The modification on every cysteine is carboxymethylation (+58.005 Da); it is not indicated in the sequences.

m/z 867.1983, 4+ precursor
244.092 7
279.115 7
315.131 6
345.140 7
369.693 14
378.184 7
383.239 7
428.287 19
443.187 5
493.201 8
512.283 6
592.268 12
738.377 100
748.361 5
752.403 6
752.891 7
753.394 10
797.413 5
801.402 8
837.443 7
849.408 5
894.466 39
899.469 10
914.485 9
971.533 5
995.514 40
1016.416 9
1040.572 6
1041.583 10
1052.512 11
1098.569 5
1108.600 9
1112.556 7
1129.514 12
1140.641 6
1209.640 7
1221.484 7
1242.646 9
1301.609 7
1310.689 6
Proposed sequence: AQDQTQDTQLITVDEKLDITTLTGVPEEHVK (confidence 0.90)
Modified residues: none; Calculated mass: 3464.7522 Da; Share of listed intensity explained: 64%; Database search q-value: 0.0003; Precursor neutral mass: 3464.764 Da
Ions assigned:
* 383.239 = y3
* 512.283 = y4
* 738.377 = y6
* 369.693 = y6++
* 837.443 = y7
* 894.466 = y8
* 995.514 = y9
* 1108.600 = y10
* 1209.640 = y11
* 1310.689 = y12
* 315.131 = b3
* 443.187 = b4
* 1016.416 = b9
* 1129.514 = b10
* 244.092 = int(QD)
* 345.140 = int(DQT)
* 493.201 = int(PEEH)
* 592.268 = int(PEEHV)

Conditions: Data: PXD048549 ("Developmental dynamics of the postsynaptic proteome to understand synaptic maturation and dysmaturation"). Organisms in this study: Callithrix jacchus and Mus musculus. Proteins were subjected to digestion with trypsin. Acquired on Q Exactive HF-X with HCD.